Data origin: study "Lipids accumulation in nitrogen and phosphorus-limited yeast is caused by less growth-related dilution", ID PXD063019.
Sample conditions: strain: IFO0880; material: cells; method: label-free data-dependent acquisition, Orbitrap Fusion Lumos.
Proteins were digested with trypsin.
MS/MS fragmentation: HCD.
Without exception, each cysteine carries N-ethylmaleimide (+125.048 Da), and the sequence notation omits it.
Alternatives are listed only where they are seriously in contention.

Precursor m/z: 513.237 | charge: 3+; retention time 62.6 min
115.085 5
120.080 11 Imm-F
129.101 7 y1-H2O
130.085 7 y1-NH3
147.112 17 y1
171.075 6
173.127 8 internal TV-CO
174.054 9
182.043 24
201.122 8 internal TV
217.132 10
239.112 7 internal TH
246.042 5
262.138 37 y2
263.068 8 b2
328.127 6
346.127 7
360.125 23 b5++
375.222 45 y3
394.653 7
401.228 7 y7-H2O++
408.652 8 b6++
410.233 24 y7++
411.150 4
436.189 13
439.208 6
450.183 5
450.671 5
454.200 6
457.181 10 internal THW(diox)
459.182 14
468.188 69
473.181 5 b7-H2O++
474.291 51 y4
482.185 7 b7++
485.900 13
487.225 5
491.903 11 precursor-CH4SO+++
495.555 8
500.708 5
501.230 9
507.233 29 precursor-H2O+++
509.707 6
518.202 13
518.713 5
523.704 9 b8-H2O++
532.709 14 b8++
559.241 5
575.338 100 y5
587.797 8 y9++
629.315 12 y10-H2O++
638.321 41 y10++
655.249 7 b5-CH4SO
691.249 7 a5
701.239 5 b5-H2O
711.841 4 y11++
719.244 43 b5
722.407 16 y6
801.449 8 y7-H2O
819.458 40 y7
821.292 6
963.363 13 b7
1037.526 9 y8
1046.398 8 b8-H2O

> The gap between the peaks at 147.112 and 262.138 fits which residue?
The residue mass of aspartate (D) is 115.027, which matches the gap of 115.026.

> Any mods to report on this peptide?
Yes. Reportable: oxidation on M2 and dioxidation on W5.

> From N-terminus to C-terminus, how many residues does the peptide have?
Its length is 12 residues.

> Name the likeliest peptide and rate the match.
DM(ox)THW(diox)PFTVIDK 0.90